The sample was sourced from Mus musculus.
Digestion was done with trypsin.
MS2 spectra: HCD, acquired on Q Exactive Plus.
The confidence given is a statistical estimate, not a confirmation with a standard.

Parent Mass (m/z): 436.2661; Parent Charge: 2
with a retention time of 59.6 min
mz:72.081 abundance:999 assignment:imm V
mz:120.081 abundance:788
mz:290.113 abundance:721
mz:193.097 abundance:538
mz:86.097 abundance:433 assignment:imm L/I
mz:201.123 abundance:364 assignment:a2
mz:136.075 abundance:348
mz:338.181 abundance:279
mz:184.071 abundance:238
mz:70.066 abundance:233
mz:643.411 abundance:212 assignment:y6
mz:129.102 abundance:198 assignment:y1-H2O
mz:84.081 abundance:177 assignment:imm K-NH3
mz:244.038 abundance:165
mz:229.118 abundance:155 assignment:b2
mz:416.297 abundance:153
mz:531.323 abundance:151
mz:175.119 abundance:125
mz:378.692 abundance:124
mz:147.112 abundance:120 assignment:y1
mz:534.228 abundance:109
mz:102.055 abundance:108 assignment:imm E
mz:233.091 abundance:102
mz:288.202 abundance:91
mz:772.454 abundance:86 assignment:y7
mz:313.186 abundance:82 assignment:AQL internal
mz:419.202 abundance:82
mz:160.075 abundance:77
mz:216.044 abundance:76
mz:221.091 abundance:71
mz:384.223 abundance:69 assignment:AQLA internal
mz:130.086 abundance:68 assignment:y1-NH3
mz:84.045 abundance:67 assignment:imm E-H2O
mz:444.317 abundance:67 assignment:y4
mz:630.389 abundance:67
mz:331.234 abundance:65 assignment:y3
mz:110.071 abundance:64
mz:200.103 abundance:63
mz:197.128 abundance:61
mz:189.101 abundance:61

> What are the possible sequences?
1. VEAQLALK, very strong

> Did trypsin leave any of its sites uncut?
None were missed.

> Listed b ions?
b2.

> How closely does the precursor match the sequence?
Expected m/z 436.2660; deviation +0.2 ppm.

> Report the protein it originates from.
Syntaphilin (Snph, Q80U23), residues 129 to 136 (other genes whose proteins hold it: 1).